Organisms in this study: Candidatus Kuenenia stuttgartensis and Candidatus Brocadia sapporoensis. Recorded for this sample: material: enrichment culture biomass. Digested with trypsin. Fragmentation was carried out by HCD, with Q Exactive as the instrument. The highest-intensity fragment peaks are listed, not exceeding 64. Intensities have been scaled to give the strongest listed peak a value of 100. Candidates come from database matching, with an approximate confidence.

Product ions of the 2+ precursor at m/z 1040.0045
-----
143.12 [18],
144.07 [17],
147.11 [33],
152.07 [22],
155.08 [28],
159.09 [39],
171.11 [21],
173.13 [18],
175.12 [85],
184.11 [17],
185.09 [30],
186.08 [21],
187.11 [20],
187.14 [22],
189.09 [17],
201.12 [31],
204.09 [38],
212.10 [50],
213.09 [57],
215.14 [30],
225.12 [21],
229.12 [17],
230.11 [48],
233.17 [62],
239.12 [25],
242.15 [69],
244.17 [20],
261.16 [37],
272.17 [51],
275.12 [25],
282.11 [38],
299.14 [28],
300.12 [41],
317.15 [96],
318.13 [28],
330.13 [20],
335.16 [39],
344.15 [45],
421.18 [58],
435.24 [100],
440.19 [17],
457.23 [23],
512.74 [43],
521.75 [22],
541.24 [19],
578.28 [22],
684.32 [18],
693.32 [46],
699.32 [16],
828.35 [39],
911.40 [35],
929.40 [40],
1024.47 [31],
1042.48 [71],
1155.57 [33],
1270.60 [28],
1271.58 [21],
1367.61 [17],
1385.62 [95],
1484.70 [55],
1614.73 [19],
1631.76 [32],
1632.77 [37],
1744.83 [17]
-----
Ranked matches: {"NTSHTGTETLLDDVFIQTS": "firm"}
Mass error: +6.8 ppm
Neutral mass: 2077.994 Da
Stretches of unproven order: N1-H4, G6-E8, Q17-S19
Annotation:
-----
143.12 [18] (n/a),
144.07 [17] (n/a),
147.11 [33] (n/a),
152.07 [22] (n/a),
155.08 [28] (n/a),
159.09 [39] (n/a),
171.11 [21] (n/a),
173.13 [18] (n/a),
175.12 [85] (n/a),
184.11 [17] (n/a),
185.09 [30] (n/a),
186.08 [21] (n/a),
187.11 [20] (n/a),
187.14 [22] (n/a),
189.09 [17] (y2-H2O),
201.12 [31] (n/a),
204.09 [38] (n/a),
212.10 [50] (n/a),
213.09 [57] (n/a),
215.14 [30] (n/a),
225.12 [21] (n/a),
229.12 [17] (n/a),
230.11 [48] (n/a),
233.17 [62] (n/a),
239.12 [25] (n/a),
242.15 [69] (n/a),
244.17 [20] (n/a),
261.16 [37] (n/a),
272.17 [51] (n/a),
275.12 [25] (n/a),
282.11 [38] (n/a),
299.14 [28] (n/a),
300.12 [41] (n/a),
317.15 [96] (y3-H2O),
318.13 [28] (y3-NH3),
330.13 [20] (int. DDV),
335.16 [39] (y3),
344.15 [45] (int. LDD),
421.18 [58] (n/a),
435.24 [100] (n/a),
440.19 [17] (b4),
457.23 [23] (int. LLDD),
512.74 [43] (b10-H2O++),
521.75 [22] (b10++),
541.24 [19] (b5),
578.28 [22] (b11++),
684.32 [18] (b13-H2O++),
693.32 [46] (b13++),
699.32 [16] (n/a),
828.35 [39] (b8),
911.40 [35] (b9-H2O),
929.40 [40] (b9),
1024.47 [31] (b10-H2O),
1042.48 [71] (b10),
1155.57 [33] (b11),
1270.60 [28] (b12),
1271.58 [21] (n/a),
1367.61 [17] (b13-H2O),
1385.62 [95] (b13),
1484.70 [55] (b14),
1614.73 [19] (b15-NH3),
1631.76 [32] (b15),
1632.77 [37] (b15 iso1),
1744.83 [17] (n/a)
-----